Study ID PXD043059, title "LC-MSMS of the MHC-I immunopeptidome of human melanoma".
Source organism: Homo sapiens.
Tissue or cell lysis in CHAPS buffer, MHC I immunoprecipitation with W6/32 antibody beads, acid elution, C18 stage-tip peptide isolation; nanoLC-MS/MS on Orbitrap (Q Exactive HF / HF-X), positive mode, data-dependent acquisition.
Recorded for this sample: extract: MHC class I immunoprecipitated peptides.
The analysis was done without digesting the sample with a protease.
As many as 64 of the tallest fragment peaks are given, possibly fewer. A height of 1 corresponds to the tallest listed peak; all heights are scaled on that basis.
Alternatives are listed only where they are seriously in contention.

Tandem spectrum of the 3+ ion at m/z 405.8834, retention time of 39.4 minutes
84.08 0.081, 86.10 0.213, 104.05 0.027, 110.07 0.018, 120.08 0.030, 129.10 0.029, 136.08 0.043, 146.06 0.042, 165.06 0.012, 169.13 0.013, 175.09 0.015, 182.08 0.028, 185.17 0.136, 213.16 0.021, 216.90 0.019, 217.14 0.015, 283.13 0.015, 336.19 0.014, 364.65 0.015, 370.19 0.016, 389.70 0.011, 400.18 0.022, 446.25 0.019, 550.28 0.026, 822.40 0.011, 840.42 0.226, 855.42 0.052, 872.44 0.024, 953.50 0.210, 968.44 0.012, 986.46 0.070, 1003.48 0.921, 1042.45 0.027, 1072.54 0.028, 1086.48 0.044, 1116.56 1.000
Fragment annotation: 86.10 is imm. L/I; 104.05 is imm. M; 136.08 is imm. Y; 182.08 is y1; 185.17 is a2; 213.16 is b2; 283.13 is y2; 550.28 is y8-NH3^2; 855.42 is y6-NH3; 872.44 is y6; 986.46 is y7-NH3; 1003.48 is y7; 1116.56 is y8
Proposed peptides: {"VIMNRRYTY": "almost certain, 99%"}
PTMs: none | Formula: C54H86N16O14S | Error: +4.4 ppm | Backbone bonds with an ion: 5 of 8 | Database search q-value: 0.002 | Source protein: Integrin alpha-9 (ITGA9, Q13797) | Position in protein: 238-246 | Organism: Homo sapiens | Neutral mass: 1214.628 Da